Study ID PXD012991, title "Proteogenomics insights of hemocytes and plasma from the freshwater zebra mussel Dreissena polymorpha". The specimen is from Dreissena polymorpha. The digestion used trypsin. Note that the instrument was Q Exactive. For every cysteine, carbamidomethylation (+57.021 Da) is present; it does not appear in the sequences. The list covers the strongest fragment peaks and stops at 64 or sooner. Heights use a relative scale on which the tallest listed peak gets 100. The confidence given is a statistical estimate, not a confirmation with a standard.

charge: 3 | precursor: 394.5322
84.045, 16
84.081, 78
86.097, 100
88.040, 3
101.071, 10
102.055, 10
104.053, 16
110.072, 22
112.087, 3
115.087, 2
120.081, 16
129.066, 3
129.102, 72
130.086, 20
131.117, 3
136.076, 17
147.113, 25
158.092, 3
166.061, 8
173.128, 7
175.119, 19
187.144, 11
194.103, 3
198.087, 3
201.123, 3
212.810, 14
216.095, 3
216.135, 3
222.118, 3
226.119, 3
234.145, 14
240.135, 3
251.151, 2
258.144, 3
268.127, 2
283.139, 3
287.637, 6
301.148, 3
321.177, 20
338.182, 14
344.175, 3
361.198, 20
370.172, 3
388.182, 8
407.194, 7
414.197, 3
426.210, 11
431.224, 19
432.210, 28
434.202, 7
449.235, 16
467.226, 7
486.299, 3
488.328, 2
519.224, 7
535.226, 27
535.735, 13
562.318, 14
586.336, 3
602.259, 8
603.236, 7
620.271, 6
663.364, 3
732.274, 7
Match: DKGSMTLQSSK
Est. probability: 99%
Calculated mass: 1180.5758 Da; Intensity explained: 62%; Backbone bonds with an ion: 8 of 10; Protein's organism: Dreissena polymorpha; Stretches of unproven order: D1-G3
Fragment assignments: imm(L/I) = 86.097; imm(K-NH3) = 84.081; y1-H2O = 129.102; y4-NH3 = 432.210; y1 = 147.113; y3 = 321.177; y1-NH3 = 130.086; y4-H2O = 431.224; imm(Q-NH3) = 84.045; imm(M) = 104.053; y4 = 449.235; y5 = 562.318; y2 = 234.145; imm(Q) = 101.071; b6-H2O = 602.259; b4 = 388.182; b5 = 519.224; b6 = 620.271; b2-H2O = 226.119; a2 = 216.135; a1 = 88.040; y6 = 663.364; b3 = 301.148; b4-H2O = 370.172; b3-H2O = 283.139